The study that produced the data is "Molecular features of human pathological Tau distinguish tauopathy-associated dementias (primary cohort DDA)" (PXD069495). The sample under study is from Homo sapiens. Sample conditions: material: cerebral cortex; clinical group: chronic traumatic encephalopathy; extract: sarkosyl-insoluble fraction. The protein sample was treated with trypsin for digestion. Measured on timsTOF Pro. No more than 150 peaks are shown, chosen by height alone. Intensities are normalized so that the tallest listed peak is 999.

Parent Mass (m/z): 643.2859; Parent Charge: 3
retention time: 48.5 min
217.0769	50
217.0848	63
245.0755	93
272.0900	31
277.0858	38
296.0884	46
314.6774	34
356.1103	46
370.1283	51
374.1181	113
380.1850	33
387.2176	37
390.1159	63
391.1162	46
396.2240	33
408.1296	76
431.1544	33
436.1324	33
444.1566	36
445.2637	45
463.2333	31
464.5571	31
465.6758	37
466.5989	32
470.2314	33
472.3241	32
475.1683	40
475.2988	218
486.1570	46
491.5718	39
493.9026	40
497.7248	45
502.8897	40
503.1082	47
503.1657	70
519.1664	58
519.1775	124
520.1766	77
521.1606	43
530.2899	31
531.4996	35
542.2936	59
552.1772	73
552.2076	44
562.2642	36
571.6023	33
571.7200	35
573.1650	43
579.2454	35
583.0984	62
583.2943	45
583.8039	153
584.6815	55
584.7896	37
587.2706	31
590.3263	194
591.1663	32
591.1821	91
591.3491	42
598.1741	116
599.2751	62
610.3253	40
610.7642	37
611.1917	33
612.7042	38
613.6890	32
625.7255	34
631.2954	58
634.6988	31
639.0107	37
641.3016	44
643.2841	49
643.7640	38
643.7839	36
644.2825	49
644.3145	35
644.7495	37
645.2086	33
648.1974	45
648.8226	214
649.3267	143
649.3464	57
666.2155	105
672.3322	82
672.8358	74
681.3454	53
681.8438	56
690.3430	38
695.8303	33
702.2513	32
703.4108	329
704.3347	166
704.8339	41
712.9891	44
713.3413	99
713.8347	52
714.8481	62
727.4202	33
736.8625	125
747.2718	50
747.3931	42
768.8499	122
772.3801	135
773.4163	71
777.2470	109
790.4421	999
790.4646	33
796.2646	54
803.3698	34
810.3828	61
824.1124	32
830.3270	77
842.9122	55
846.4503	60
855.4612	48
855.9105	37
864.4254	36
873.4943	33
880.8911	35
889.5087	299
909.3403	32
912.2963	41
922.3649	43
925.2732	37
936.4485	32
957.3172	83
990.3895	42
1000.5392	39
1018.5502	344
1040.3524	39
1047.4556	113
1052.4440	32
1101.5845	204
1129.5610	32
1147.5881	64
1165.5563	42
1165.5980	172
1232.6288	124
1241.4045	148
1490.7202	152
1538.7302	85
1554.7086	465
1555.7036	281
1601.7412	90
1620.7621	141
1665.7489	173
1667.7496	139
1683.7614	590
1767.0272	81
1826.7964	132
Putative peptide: DEEEEMM[Oxidation]EVSLDATKR
Estimated probability: 98%
Lower-ranked matches: none found
Chemical formula: C76H126N20O34S2 | Monoisotopic mass: 1926.8187 Da | Intensity explained: 52% | Backbone bonds with an ion: 11 of 15 | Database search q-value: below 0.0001 | Protein: Tenascin-R (TNR, Q92752) | Position in protein: 812-827 | Order not fixed by the main ion series: D1-E2, A13-R16
Peak identities: 217.08 a2, 245.08 b2, 277.09 internal M[Oxidation]E, 356.11 b3-H2O, 374.12 b3, 387.22 y7-NH3^2+, 445.26 y8^2+, 475.17 a4, 475.30 y4, 503.17 b4, 519.18 internal EEEM, 520.18 internal EEEM isotope, 583.29 y10^2+, 590.33 y5, 643.28 precursor^3+, 648.82 y11^2+, 649.33 y11^2+ isotope, 681.35 y12-CH4SO^2+, 681.84 y12-CH4SO^2+ isotope, 703.41 y6, 704.33 y12-H2O^2+, 704.83 y12-H2O^2+ isotope, 713.34 y12^2+, 768.85 y13-H2O^2+, 773.42 y7-NH3, 790.44 y7, 889.51 y8, 1000.54 y9-H2O, 1018.55 y9, 1101.58 y10-CH4SO, 1147.59 y10-H2O, 1165.60 y10, 1232.63 y11-CH4SO, 1490.72 y13-CH4SO, 1554.71 y13, 1555.70 y13 isotope, 1665.75 y14-H2O, 1683.76 y14